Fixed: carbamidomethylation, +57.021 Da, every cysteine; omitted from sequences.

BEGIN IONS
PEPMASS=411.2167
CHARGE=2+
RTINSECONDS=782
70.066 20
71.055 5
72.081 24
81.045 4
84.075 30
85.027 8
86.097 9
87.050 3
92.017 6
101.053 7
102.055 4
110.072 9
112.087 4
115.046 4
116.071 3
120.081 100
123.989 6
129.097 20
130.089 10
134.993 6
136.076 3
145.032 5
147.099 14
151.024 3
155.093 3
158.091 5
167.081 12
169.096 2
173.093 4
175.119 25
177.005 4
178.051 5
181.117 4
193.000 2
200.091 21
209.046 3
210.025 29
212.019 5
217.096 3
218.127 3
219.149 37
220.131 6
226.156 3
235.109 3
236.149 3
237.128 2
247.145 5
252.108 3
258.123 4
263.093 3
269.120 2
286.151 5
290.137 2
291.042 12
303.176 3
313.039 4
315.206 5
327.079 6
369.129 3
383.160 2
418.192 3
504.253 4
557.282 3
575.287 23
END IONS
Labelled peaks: 175.12 y(1); 303.18 y(2); 504.25 y(4); 575.29 y(5); 247.15 b(2); 158.09 y(1)-NH3; 286.15 y(2)-NH3; 557.28 y(5)-H2O; 219.15 a(2); 72.08 imm. V; 112.09 imm. R-NH3; 120.08 imm. F
Possible identities:
1. FVASNQR [0.95]
Mods: none | Formula: C35H56N12O11 | Theoretical neutral mass: 820.4192 Da | Precursor error: -0.4 ppm | Intensity explained: 41% | Organism: Mus musculus | Neutral mass: 820.419 Da | Order not fixed by the main ion series: F1-V2, S4-N5

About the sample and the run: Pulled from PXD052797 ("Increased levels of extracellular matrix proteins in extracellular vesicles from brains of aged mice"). Sample source (organism): Mus musculus. Hemibrains collagenase-digested, differential centrifugation, sucrose gradient ultracentrifugation (EV fraction 2); 5 µg protein SDS-PAGE, three gel fractions per lane, trypsin digestion; LC-MS/MS on Q Exactive HF-X; spectral counting. The digest was prepared with trypsin.